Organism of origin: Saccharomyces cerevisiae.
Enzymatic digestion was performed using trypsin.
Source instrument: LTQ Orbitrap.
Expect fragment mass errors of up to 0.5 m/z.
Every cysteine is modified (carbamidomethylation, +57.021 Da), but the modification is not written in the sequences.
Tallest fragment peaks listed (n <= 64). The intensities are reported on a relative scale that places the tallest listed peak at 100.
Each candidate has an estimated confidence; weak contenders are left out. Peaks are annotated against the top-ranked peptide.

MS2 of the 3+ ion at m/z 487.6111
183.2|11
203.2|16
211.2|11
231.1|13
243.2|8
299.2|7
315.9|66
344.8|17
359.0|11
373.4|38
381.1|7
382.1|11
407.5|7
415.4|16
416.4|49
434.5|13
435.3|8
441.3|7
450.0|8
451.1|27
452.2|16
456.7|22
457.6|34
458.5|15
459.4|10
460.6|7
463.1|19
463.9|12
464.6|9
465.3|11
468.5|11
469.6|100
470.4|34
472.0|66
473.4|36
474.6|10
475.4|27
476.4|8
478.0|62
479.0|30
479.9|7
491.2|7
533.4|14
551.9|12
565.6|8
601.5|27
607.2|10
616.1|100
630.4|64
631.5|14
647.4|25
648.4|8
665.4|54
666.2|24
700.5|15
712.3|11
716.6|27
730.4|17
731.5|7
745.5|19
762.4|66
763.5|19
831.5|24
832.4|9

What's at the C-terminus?
K (lysine).

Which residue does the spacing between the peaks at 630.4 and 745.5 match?
Difference 115.1, in line with aspartate (D) (residue mass 115.0).

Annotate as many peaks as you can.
{"y4": 434.5, "y5 +V": 533.4, "y6 +P": 630.4, "y6++": 315.9, "y7 +D": 745.5, "y7++": 373.4, "y10++ +PFL": 551.9, "y11++ +K": 616.1, "y12++ +V": 665.4, "b2 +MV": 231.1, "b6": 716.6, "b6++": 359.0, "b7 +D": 831.5, "b7++": 416.4, "b7-H2O++": 407.5, "a2": 203.2, "y6 isotope": 631.5, "b7 isotope": 832.4}

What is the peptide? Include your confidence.
MVKPFLDPVTVSK
Match confidence: 0.99

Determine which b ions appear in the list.
b2, b6 and b7.

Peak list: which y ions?
y4, y5, y6, y7, y10, y11 and y12.

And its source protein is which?
CRAL-TRIO domain-containing protein YKL091C (YKL091C, P33324), residues 229 to 241.